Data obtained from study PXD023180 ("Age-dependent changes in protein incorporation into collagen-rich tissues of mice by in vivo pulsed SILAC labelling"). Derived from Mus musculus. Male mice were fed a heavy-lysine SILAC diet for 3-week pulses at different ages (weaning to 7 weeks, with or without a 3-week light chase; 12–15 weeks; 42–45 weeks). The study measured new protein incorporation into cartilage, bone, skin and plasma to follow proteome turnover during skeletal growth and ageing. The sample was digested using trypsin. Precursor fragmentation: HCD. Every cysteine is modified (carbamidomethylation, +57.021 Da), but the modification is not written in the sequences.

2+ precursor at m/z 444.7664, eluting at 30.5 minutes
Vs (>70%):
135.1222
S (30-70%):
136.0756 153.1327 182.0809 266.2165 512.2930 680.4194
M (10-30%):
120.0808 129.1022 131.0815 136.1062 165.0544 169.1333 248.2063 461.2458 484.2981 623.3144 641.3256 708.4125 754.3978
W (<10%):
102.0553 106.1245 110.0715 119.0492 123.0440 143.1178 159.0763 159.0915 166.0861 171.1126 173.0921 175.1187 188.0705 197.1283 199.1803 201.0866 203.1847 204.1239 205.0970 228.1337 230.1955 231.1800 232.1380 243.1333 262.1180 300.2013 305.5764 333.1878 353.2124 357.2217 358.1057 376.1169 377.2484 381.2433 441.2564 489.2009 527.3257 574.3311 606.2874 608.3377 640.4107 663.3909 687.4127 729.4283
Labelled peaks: immonium E at 102.0553, y1-H2O at 135.1222, y1-NH3 at 136.1062, y1 at 153.1327, b2-H2O at 230.1955, b2-NH3 at 231.1800, b2 at 248.2063, y2 at 266.2165, int EMD-H2O at 358.1057, int EMD at 376.1169, b3 at 377.2484, y3 at 381.2433, int LEMD at 489.2009, b5-NH3 at 606.2874, b5 at 623.3144, y5 at 641.3256
Leading candidate: K(+6)LEMDLK(+6) [99%]
Modified residues: a heavy SILAC label on K1 and a heavy SILAC label on K7
Monoisotopic mass: 887.5189 Da
Bond coverage: 5 of 6
Protein: Myosin-9 (Myh9, Q8VDD5)
Residues: 1614-1620
Species: Mus musculus
Order taken from the database: K1-L2